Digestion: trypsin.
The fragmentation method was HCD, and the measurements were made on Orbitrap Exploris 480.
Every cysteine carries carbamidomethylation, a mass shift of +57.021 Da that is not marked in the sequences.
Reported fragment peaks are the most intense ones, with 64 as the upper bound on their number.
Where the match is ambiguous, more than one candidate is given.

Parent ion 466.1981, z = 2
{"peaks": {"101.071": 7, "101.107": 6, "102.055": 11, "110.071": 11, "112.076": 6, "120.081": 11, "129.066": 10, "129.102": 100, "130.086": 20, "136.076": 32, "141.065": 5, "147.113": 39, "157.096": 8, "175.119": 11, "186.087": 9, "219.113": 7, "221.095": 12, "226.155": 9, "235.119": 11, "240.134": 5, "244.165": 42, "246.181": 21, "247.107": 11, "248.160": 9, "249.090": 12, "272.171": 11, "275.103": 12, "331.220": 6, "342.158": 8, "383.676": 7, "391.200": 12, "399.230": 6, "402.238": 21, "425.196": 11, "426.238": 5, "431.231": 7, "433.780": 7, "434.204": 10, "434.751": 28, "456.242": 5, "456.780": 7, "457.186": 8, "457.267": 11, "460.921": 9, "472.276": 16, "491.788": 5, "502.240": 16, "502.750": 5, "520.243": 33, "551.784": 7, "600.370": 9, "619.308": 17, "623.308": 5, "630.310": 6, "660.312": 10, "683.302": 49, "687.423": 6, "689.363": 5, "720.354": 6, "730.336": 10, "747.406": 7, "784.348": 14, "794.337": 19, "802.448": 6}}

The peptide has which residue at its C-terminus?
K = lysine.

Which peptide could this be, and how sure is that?
M[+15.9949]TYEM[+15.9949]PK
ID confidence: firm
Other contenders: none in contention

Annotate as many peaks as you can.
{"imm. K": 101.11, "imm. E": 102.06, "y1-18": 129.10, "y1-17": 130.09, "imm. Y": 136.08, "y1": 147.11, "a2": 221.10, "y2-18": 226.16, "y2": 244.17, "b2": 249.09, "y5(2+)": 342.16, "y6-18(2+)": 383.68, "y3": 391.20, "y4-64": 456.24, "y4": 520.24, "y5-64": 619.31, "y5": 683.30, "y6-64": 720.35, "y6": 784.35}

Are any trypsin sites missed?
None were missed.